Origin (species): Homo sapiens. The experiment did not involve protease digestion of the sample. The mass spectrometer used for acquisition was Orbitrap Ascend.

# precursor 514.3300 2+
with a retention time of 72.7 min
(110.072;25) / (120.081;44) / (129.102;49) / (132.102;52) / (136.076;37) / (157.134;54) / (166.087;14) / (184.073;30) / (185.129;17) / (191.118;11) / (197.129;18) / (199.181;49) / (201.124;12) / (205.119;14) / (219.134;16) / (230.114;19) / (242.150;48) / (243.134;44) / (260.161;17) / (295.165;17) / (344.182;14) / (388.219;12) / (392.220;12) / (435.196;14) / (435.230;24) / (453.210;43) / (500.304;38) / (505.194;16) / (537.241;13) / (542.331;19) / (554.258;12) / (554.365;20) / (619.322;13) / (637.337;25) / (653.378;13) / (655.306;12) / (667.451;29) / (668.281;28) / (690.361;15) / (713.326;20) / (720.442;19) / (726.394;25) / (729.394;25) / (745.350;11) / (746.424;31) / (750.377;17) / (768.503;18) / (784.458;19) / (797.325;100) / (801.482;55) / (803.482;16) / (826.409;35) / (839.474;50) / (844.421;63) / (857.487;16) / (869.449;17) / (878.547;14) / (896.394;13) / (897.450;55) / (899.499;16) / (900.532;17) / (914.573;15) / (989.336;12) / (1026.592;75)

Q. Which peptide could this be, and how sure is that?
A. LLKAQLTQL, probability 99%

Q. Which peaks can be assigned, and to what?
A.
| m/z | ion |
|---|---|
| 132.10 | y1 |
| 199.18 | a2 |
| 242.15 | y2-H2O |
| 243.13 | y2-NH3 |
| 260.16 | y2 |
| 344.18 | y3-NH3 |
| 554.37 | b5 |
| 667.45 | b6 |
| 768.50 | b7 |
| 784.46 | y7-NH3 |
| 801.48 | y7 |
| 878.55 | b8-H2O |
| 914.57 | y8 |

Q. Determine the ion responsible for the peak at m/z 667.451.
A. At m/z 667.451: b6, corresponding to the first 6 residues (LLKAQL), charge 1+.

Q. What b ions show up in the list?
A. b5, b6 and b7.

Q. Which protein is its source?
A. Golgin subfamily A member 8S (GOLGA8S, H3BPF8), residues 232 to 240; number of other genes with the same peptide: 8.